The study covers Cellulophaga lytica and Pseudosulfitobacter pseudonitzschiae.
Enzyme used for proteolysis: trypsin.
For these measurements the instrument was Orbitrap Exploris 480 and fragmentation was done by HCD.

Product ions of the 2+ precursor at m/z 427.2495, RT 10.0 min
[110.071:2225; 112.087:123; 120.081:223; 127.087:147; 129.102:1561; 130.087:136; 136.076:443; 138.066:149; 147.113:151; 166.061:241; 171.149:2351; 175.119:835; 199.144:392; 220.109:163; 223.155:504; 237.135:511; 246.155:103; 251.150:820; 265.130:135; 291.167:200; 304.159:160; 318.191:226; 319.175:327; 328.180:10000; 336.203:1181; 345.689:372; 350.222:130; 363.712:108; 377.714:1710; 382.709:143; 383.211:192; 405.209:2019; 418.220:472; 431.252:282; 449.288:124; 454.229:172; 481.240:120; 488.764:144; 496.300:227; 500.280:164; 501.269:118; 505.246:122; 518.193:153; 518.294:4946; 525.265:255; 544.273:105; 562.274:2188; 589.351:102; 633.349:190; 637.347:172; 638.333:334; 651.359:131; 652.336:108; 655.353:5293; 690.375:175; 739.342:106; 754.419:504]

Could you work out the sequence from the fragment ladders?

A neutral mass of 852.484 Da follows from the precursor at m/z 427.2495 with charge 2+.

y series read C-terminus first; origin at water plus a proton (19.018):
y1 175.119: +156.101 = R
y2 304.159: +129.040 = E
y3 405.209: +101.050 = T
y4 518.294: +113.085 = L/I
y5 655.353: +137.059 = H
y6 754.419: +99.066 = V
Beyond the last y ion, up to the whole peptide (MH+): 99.07 = V

b series | from N-terminus | start H+ (1.007):
b2 199.144: +198.137 = a gap consistent with V + V
b3 336.203: +137.059 = H
b4 449.288: +113.085 = L/I
From the final b ion to the whole peptide (MH+ minus water): 386.19 = a stretch of undetermined residues

matched_peptide = VVHLTER; calculated_mass = 852.482 Da. The ladders do not distinguish L from I.

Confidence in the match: 0.99
Interpreted peaks: 110.071 H immonium; 112.087 R-NH3 immonium; 171.149 a2; 175.119 y1; 199.144 b2; 223.155 internal HL-CO; 237.135 internal VH; 251.150 internal HL; 304.159 y2; 318.191 b3-H2O; 319.175 y5-H2O 2+; 328.180 y5 2+; 336.203 b3; 350.222 internal VHL; 377.714 y6 2+; 405.209 y3; 449.288 b4; 481.240 internal HLTE; 500.280 y4-H2O; 501.269 y4-NH3; 518.294 y4; 637.347 y5-H2O; 655.353 y5; 754.419 y6